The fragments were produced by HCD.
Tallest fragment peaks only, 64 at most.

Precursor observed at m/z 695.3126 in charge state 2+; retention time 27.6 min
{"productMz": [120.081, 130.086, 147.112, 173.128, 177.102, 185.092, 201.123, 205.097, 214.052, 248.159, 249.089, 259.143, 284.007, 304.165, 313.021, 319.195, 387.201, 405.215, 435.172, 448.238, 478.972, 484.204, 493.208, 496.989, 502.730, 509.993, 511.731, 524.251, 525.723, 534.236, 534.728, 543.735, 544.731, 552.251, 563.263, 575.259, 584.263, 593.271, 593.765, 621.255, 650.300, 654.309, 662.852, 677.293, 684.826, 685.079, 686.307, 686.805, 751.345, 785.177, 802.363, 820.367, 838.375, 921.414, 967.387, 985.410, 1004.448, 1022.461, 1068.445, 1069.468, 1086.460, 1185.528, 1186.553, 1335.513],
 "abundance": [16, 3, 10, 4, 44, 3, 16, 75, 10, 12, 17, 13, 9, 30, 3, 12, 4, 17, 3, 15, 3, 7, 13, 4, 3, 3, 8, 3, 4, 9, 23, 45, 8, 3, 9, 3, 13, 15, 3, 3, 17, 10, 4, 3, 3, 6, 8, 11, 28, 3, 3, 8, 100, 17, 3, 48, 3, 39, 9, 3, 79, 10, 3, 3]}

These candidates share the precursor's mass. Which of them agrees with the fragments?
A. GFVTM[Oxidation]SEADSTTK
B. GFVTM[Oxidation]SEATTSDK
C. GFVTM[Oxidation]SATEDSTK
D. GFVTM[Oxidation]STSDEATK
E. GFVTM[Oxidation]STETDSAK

Answer: D
Matched fragment ions of the b and y series: 14 for A, 13 for B, 14 for C, 18 for D and 14 for E.

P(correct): 0.99
Assigned peaks: y1 = 147.11 | y2 = 248.16 | y3 = 319.20 | y4 = 448.24 | y5 = 563.26 | y6 = 650.30 | y7 = 751.35 | y8 = 838.38 | y9 = 985.41 | y9^2 = 493.21 | y10 = 1086.46 | y10^2 = 543.74 | y11 = 1185.53 | y11^2 = 593.27 | b2 = 205.10 | b3 = 304.17 | b4 = 405.22 | b5 = 552.25 | y1-NH3 = 130.09 | y8-H2O = 820.37 | y9-CH4SO = 921.41 | y9-H2O = 967.39 | y9-H2O^2 = 484.20 | y10-CH4SO = 1022.46 | y10-H2O = 1068.45 | y10-CH4SO^2 = 511.73 | y10-H2O^2 = 534.73 | y11-H2O^2 = 584.26 | b4-H2O = 387.20 | b5-H2O = 534.24 | a2 = 177.10 | a5 = 524.25 | parent-H2O^2 = 686.31 | parent-NH3^2 = 686.81 | VT-CO internal = 173.13 | VT internal = 201.12 | TM[Oxidation] internal = 249.09 | immonium F = 120.08